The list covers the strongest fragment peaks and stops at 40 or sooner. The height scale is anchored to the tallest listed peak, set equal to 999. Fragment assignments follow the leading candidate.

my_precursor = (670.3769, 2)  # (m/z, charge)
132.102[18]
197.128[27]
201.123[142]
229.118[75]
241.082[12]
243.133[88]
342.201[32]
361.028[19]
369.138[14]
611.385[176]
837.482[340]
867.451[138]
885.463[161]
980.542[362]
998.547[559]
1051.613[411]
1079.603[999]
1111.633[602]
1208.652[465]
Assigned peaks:
ion	m/z
y1	132.102
a2	201.123
b2	229.118
y2-H2O	243.133
b3	342.201
b5	611.385
b7	837.482
y7-H2O	867.451
y7	885.463
y8-H2O	980.542
y8	998.547
a9	1051.613
b9	1079.603
y9	1111.633
b10	1208.652
Best candidate: DILLRPELEEL
Assignment confidence: very strong
Modifications: none
Calculated mass: 1338.7395 Da
Precursor error: -0.2 ppm
Matched intensity: 98%
Bonds covered: 7 of 10
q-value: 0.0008
From protein: NADH-cytochrome b5 reductase 3 (CYB5R3, P00387)
Species: Homo sapiens

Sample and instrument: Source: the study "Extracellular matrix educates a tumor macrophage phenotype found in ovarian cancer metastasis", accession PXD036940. The sample material stems from Homo sapiens. Sample details: clinical group: ovarian cancer metastasis; extract: ECM enrichment, urea solubilization, trypsin digest. Proteins were digested with trypsin. Instrument: Q Exactive.